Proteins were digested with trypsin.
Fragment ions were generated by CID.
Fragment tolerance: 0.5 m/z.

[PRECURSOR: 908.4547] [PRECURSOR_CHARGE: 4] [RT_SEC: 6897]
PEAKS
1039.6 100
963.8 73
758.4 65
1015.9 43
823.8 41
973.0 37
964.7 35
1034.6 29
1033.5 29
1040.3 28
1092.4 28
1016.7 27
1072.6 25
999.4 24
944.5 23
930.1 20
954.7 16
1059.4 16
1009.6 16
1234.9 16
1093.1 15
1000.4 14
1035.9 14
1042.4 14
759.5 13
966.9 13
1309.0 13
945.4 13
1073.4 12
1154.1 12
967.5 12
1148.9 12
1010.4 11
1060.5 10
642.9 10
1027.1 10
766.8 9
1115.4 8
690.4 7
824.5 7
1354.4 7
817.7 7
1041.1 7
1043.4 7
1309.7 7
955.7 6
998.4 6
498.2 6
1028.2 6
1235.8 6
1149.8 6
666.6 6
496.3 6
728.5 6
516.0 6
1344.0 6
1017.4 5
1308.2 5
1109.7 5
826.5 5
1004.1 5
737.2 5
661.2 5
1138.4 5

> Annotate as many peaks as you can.
963.8 -> y18(2+), 642.9 -> y18(3+), 666.6 -> y19(3+) +A, 1034.6 -> y20(2+) +A, 1092.4 -> y21(2+) +D, 1148.9 -> y22(2+) +L, 1234.9 -> y24(2+) +GD, 823.8 -> y24(3+), 1308.2 -> y25(2+) +F, 1344.0 -> y26(2+) +A, 930.1 -> y27(3+) +T, 973.0 -> y28(3+) +Q, 1015.9 -> y29(3+) +E, 1039.6 -> y30(3+) +A, 1072.6 -> y31(3+) +V, 1115.4 -> y32(3+) +E, 516.0 -> b5, 1059.4 -> b31(3+), 954.7 -> y18-H2O(2+), 498.2 -> b5-H2O, 826.5 -> b8-H2O, 998.4 -> b10-H2O, 999.4 -> y19(2+) or b10-NH3

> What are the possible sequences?
* TADEVAEQTAFGDLDAAPVTRPPVVTVMGHVDHGK | firm

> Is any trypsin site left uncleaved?
Zero.

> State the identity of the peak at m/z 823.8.
The peak at m/z 823.8 is assigned to y24(3+), which represents the last 24 residues (GDLDAAPVTRPPVVTVMGHVDHGK), charge 3+.

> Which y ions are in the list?
y18, y19, y20, y21, y22, y24, y25, y26, y27, y28, y29, y30, y31 and y32.

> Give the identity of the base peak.
The m/z 1039.6 peak is y30(3+), meaning the last 30 residues (AEQTAFGDLDAAPVTRPPVVTVMGHVDHGK), charge 3+.